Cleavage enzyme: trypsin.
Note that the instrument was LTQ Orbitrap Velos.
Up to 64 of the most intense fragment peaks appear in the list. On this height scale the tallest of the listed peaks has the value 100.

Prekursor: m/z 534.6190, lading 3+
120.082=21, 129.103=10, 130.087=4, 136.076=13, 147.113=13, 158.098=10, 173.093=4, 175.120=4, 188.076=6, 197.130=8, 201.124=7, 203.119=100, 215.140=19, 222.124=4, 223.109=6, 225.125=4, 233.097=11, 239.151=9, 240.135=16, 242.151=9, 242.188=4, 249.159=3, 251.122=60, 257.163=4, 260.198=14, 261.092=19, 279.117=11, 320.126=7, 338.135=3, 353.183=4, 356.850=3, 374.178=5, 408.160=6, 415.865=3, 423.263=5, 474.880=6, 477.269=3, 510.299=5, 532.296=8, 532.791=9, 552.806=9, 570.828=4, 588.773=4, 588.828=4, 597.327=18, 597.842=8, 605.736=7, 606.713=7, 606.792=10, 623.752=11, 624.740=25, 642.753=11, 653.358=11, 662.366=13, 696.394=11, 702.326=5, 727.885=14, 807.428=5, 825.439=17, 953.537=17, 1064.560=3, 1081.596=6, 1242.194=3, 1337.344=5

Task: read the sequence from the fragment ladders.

The precursor appears at m/z 534.6190 with charge 3+; its neutral mass is 1600.835 Da.

y series from the C-terminal end, starting value H2O + H+ (19.018):
y1 147.113: +128.095 = K
y2 260.198: +113.085 = L/I
y3 423.263: +163.065 = Y
y4 510.299: +87.036 = S
y5 597.327: +87.028 = S
y6 696.394: +99.067 = V
y7 825.439: +129.045 = E
y8 953.537: +128.098 = K
y9 1081.596: +128.059 = Q
Step from the final y ion to the whole peptide (MH+): 520.25 = a gap, not read here

b ions read from the N-terminal end; the starting point is a proton (1.007):
b2 279.117: +278.110 = a gap that fits D + Y, or F + M (order open)
b3 408.160: +129.043 = E

From b 408.160, y 1081.596 and the neutral mass: 113.09 = L/I

Combined: [278.110 Da]ELQKEVSSYLK. These steps give only the mass of each gap. Leu and Ile weigh the same, so both are written L.

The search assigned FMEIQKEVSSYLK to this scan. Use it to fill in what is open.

FM weighs 278.109, for the gap of 278.110.
Peptide mass: 1600.817 Da (calculated).

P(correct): 99%
Fragment ions: [(120.082, "imm F"), (129.103, "y1-H2O"), (130.087, "y1-NH3"), (136.076, "imm Y"), (147.113, "y1"), (233.097, "internal ME-CO"), (242.151, "internal IQ"), (242.188, "y2-H2O"), (251.122, "a2"), (257.163, "internal QK"), (260.198, "y2"), (261.092, "internal ME"), (279.117, "b2"), (320.126, "internal SSY-H2O"), (338.135, "internal SSY"), (374.178, "internal MEI"), (408.160, "b3"), (423.263, "y3"), (477.269, "y8++"), (510.299, "y4"), (532.296, "y9-H2O++"), (532.791, "y9-NH3++"), (597.327, "y5"), (597.842, "y10++"), (653.358, "y11-H2O++"), (662.366, "y11++"), (696.394, "y6"), (727.885, "y12++"), (807.428, "y7-H2O"), (825.439, "y7"), (953.537, "y8"), (1064.560, "y9-NH3"), (1081.596, "y9")]